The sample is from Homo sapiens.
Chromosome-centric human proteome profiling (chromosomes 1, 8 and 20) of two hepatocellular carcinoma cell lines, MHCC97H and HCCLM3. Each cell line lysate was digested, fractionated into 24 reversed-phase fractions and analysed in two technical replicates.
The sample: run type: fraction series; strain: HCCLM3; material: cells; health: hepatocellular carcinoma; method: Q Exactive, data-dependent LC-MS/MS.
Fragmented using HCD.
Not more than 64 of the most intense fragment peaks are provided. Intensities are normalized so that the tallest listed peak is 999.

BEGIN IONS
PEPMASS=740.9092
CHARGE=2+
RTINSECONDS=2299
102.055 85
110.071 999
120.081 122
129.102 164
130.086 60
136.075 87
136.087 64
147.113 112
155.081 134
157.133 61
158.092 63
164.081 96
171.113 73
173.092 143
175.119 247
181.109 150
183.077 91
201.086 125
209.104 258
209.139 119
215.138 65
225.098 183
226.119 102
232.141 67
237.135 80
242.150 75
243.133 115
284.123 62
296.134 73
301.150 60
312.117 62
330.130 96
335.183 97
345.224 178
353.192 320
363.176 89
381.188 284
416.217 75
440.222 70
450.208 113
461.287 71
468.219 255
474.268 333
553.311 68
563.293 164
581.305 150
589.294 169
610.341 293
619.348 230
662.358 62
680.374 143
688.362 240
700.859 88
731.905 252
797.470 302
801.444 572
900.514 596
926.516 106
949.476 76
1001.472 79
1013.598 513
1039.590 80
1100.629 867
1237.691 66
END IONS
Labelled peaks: y1+ = 175.12, y2+ = 232.14, y3+ = 345.22, y4+ = 474.27, y5+ = 589.29, y6+ = 688.36, y7+ = 801.44, y8+ = 900.51, y9+ = 1013.60, y10+ = 1100.63, y11+ = 1237.69, y11++ = 619.35, b2+ = 173.09, b4+ = 381.19, b5+ = 468.22, b6+ = 581.31, b7+ = 680.37, y1-NH3+ = 158.09, y11-H2O++ = 610.34, b2-H2O+ = 155.08, b3-H2O+ = 226.12, b4-H2O+ = 363.18, b5-H2O+ = 450.21, b6-H2O+ = 563.29, b7-H2O+ = 662.36, a4+ = 353.19, a5+ = 440.22, a6+ = 553.31, precursor-H2O++ = 731.91, int(LG) = 171.11, int(AH-CO) = 181.11, int(AH) = 209.10, int(EL-CO) = 215.14, int(HS) = 225.10, int(EL) = 243.13, int(AHS) = 296.13, Imm-E = 102.06, Imm-H = 110.07
Peptide: ATAHSLVLVDELGR
Assignment confidence: 0.99
Molecular formula: C64H109N19O21 | Precursor mass error: -0.5 ppm | Explained intensity: 78% | Cleavages seen: 12 of 13 | Protein: DNA mismatch repair protein Msh6 (MSH6, P52701) | Taxon: Homo sapiens | Measured neutral mass: 1479.804 Da